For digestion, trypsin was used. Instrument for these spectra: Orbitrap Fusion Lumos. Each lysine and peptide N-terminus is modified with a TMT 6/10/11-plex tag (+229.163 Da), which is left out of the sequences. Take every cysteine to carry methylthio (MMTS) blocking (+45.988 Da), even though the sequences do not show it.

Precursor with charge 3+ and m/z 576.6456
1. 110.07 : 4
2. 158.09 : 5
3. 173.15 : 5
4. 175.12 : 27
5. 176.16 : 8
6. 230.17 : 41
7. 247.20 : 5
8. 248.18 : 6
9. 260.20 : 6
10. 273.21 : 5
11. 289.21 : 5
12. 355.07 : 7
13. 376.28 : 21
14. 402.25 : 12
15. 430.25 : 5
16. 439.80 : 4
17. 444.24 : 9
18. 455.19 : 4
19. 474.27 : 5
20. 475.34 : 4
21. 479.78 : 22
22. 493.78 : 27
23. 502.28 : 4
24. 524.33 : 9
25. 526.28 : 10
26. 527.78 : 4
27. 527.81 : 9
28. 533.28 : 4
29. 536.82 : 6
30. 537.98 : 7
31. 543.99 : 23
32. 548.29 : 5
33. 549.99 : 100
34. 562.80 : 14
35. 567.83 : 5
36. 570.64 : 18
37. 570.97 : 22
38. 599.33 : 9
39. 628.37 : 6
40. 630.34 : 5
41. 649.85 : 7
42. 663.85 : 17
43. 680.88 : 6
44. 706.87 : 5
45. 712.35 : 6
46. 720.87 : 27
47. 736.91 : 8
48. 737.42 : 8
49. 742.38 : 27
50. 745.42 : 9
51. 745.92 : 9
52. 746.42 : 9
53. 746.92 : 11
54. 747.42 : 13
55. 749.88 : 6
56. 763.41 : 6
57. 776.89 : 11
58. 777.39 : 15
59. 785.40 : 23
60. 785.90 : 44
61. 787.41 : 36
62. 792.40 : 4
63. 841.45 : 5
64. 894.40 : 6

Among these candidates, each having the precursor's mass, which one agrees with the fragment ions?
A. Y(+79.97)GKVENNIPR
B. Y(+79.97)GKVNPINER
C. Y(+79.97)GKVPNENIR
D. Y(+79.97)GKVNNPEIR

Candidate C. Match counts for b and y ions: 6 for A, 7 for B, 10 for C and 7 for D.

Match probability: 99%
Labelled peaks: {"whole tag": 230.17, "b8++": 720.87, "b4++": 493.78, "y6+": 742.38, "y1+": 175.12, "p-H3PO4+++": 543.99, "p-NH3+++": 570.97, "p-H2O+++": 570.64, "b7++": 663.85, "y3+": 402.25, "b3++": 444.24, "b6++": 599.33, "y9++": 628.37, "b8-NH3++": 712.35, "y1-NH3+": 158.09, "y7+": 841.45, "internal PNEN": 455.19}